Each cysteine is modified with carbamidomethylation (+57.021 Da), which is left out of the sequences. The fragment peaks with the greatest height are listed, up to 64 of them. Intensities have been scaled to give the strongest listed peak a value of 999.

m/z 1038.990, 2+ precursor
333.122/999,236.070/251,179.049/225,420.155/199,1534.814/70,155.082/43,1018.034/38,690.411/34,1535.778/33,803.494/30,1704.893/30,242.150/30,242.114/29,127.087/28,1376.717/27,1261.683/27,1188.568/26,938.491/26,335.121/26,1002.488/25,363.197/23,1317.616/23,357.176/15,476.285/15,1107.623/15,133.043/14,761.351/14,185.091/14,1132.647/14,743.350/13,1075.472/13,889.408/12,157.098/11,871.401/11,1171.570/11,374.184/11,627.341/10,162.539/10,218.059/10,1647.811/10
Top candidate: LQGSLQDM[+15.9949]LWQLDLSPGC, firm, 99%
Chemical formula: C89H141N23O30S2
Monoisotopic mass: 2075.9656 Da
Matched intensity: 81%
Backbone bonds with an ion: 10 of 17
Organism: Homo sapiens
Observed mass: 2075.965 Da
Order taken from the database: L1-Q2, G3-Q6, D7-M8, L12-L14
Labelled peaks:
ion	m/z
int PG-CO	127.087
Imm-C(cam)	133.043
int PG	155.082
int SP-CO	157.098
y1	179.049
int SP	185.091
y2-H2O	218.059
y2	236.070
int SPG	242.114
b2	242.150
y3	333.122
int LQD	357.176
y4	420.155
b6	627.341
y7	761.351
b8-H2O	871.401
b8	889.408
b9-CH4SO	938.491
b9	1002.488
b10	1188.568

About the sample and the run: Biological source: Homo sapiens. Conditions of this sample: material: UPS1 protein standard spike-in; dose: 600 fmol UPS1; method: Q Exactive shotgun LC-MS/MS. Fragmented by HCD.